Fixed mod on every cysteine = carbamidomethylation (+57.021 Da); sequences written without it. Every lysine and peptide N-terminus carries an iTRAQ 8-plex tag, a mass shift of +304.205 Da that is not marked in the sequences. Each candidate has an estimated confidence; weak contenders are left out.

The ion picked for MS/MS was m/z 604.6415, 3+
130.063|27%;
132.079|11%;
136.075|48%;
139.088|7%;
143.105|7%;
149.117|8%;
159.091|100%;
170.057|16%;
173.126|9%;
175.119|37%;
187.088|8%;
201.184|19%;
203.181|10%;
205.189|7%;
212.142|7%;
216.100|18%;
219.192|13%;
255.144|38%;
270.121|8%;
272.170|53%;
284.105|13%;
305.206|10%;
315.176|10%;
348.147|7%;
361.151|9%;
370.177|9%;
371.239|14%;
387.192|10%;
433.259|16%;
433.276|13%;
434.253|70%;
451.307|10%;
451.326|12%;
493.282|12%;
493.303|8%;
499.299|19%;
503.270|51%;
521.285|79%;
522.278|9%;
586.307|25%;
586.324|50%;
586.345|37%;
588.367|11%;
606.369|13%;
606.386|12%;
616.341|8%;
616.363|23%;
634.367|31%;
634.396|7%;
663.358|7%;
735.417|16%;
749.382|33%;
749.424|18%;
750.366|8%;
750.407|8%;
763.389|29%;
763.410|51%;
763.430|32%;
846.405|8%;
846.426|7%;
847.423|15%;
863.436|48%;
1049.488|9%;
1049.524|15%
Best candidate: ESIEWNYSQVPR
Posterior probability: 99%
Formula: C74[13C]7H122N21[15N]O25
Error: -7.2 ppm
Matched intensity: 59%
Bonds covered: 11 of 11
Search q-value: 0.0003
From protein: GB1/RHD3-type G domain-containing protein (GBP6, A0ABI7YYN4)
Species: Felis catus
Residues the ladder does not order: none
What each peak is:
130.063|27% "unassigned";
132.079|11% "unassigned";
136.075|48% "imm Y";
139.088|7% "unassigned";
143.105|7% "unassigned";
149.117|8% "unassigned";
159.091|100% "imm W";
170.057|16% "unassigned";
173.126|9% "unassigned";
175.119|37% "y1";
187.088|8% "unassigned";
201.184|19% "unassigned";
203.181|10% "unassigned";
205.189|7% "unassigned";
212.142|7% "unassigned";
216.100|18% "unassigned";
219.192|13% "unassigned";
255.144|38% "y2-NH3";
270.121|8% "unassigned";
272.170|53% "y2";
284.105|13% "unassigned";
305.206|10% "unassigned";
315.176|10% "unassigned";
348.147|7% "unassigned";
361.151|9% "unassigned";
370.177|9% "unassigned";
371.239|14% "y3";
387.192|10% "unassigned";
433.259|16% "unassigned";
433.276|13% "unassigned";
434.253|70% "b1";
451.307|10% "unassigned";
451.326|12% "unassigned";
493.282|12% "unassigned";
493.303|8% "unassigned";
499.299|19% "y4";
503.270|51% "b2-H2O";
521.285|79% "b2";
522.278|9% "unassigned";
586.307|25% "unassigned";
586.324|50% "y5";
586.345|37% "unassigned";
588.367|11% "unassigned";
606.369|13% "a3";
606.386|12% "unassigned";
616.341|8% "unassigned";
616.363|23% "b3-H2O";
634.367|31% "b3";
634.396|7% "unassigned";
663.358|7% "unassigned";
735.417|16% "a4";
749.382|33% "y6";
749.424|18% "unassigned";
750.366|8% "unassigned";
750.407|8% "unassigned";
763.389|29% "unassigned";
763.410|51% "b4";
763.430|32% "unassigned";
846.405|8% "y7-NH3";
846.426|7% "unassigned";
847.423|15% "unassigned";
863.436|48% "y7";
1049.488|9% "unassigned";
1049.524|15% "y8"

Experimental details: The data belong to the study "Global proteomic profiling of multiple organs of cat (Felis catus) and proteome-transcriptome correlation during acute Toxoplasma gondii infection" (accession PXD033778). The origin of the sample is Felis catus. Sample details: time: 7 days post-infection. Proteolysis was carried out with trypsin. The mass spectrometer used for acquisition was TripleTOF 5600.